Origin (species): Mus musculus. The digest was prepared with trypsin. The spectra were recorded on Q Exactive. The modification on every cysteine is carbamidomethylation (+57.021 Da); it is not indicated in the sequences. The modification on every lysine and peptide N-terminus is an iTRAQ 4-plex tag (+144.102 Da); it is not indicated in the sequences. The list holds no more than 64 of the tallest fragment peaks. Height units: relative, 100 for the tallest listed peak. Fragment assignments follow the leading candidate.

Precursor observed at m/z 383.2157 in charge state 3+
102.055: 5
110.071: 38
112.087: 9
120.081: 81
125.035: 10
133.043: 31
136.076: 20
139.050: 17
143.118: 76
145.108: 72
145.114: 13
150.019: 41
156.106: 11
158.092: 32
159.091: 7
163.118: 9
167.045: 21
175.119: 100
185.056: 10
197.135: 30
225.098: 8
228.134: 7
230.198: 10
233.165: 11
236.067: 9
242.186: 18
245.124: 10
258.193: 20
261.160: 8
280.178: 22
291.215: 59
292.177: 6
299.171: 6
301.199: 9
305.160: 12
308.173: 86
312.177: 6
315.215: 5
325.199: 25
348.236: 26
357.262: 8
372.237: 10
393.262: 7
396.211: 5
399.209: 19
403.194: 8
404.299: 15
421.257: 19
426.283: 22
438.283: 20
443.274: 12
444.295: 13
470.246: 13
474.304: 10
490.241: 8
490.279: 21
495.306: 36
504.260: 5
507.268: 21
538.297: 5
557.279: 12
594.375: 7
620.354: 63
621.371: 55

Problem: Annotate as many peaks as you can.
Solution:
| m/z | ion |
|---|---|
| 110.071 | imm(H) |
| 112.087 | imm(R-NH3) |
| 120.081 | imm(F) |
| 145.108 | cleaved tag |
| 158.092 | y1-NH3 |
| 175.119 | y1 |
| 230.198 | a1 |
| 258.193 | b1 |
| 312.177 | y2 |
| 357.262 | b2 |
| 399.209 | y3 |
| 426.283 | b3-H2O |
| 444.295 | b3 |
| 470.246 | y4 |
| 557.279 | y5 |

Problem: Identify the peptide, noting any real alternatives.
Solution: LVSFSASHR
Match confidence: 99%

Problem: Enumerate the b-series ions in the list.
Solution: b1, b2 and b3.

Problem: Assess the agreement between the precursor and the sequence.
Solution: Theory gives m/z 383.2162; the error is then -1.3 ppm.

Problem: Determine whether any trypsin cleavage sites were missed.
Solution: Zero.